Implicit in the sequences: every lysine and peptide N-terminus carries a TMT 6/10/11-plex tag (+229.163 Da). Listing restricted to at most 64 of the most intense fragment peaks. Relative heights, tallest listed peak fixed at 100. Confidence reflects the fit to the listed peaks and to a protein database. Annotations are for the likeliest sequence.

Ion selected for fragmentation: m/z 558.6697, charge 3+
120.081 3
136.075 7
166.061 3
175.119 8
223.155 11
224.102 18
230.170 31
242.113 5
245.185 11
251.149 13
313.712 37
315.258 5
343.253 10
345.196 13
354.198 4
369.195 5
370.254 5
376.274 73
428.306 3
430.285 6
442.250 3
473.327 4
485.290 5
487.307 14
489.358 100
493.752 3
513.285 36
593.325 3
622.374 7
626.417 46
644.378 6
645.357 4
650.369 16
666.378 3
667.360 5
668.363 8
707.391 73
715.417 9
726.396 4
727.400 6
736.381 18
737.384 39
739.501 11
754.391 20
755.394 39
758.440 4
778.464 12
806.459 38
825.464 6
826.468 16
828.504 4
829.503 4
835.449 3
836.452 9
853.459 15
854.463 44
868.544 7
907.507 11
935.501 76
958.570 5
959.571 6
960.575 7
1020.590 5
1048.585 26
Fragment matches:
ion	m/z
y1	376.274
y2	489.358
y2++	245.185
y3	626.417
y3++	313.712
y4	739.501
y4++	370.254
y5	868.544
y10++	666.378
b1	343.253
b2	430.285
b3	487.307
b4	650.369
b5	707.391
b6	806.459
b7	935.501
b8	1048.585
b9++	593.325
a1	315.258
a4	622.374
a6	778.464
a7	907.507
a8	1020.590
int LH-CO	223.155
int LH	251.149
imm Y	136.075
tag ion	230.170
Peptide: LSGYGVELHLK [99%]
Modified residues: only the fixed ones
Chemical formula: C72[13C]8H130N16[15N]2O20
Monoisotopic mass: 1672.9918 Da
Taxon: Drosophila melanogaster
Observed mass: 1672.987 Da

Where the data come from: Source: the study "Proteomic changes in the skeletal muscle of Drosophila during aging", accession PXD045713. Species: Drosophila melanogaster. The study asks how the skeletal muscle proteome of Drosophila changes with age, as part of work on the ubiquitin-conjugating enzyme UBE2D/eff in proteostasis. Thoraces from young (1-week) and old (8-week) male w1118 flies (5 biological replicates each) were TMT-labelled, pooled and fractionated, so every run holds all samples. Experimental condition: run type: fraction series; strain: w1118; material: thorax (skeletal muscle), male; mixed conditions: age 1 week and 8 weeks; fraction: 5. Protease for the digest: trypsin. Precursors were fragmented using HCD; instrument: Orbitrap Fusion.